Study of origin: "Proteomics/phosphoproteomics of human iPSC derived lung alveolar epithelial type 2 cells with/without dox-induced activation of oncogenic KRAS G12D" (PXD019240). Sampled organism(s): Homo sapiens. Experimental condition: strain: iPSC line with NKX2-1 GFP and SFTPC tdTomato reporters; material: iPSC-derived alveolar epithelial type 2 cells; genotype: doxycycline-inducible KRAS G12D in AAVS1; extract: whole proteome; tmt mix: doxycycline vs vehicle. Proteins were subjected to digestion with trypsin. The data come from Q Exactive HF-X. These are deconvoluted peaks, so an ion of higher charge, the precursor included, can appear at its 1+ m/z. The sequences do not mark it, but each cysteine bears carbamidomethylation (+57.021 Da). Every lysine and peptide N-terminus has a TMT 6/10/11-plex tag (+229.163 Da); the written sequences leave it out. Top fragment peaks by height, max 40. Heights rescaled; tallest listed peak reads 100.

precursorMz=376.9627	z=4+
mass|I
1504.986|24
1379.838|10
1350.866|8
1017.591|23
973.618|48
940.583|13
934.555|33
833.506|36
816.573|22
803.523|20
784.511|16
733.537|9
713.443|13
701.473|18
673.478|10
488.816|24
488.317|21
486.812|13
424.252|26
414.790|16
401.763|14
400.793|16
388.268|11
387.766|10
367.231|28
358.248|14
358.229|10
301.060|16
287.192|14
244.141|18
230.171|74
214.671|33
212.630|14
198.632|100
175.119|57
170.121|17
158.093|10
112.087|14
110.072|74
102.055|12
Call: GHM[+15.9949]TTEAKR, very high, 99%
Modified residues: oxidation on M3
Formula: C57[13C]8H111N17[15N]2O19S
Theoretical neutral mass: 1503.8233 Da
Mass error: -1.1 ppm
Bond coverage: 5 of 8
Neutral mass: 1503.822 Da
Annotation: y1 175.119; y5 833.506; y6 934.555; b1 287.192; b2 424.252; b2^2 212.630; y1-NH3 158.093; y7-CH4SO 1017.591; imm(E) 102.055; imm(H) 110.072; imm(R-NH3) 112.087; whole tag 230.171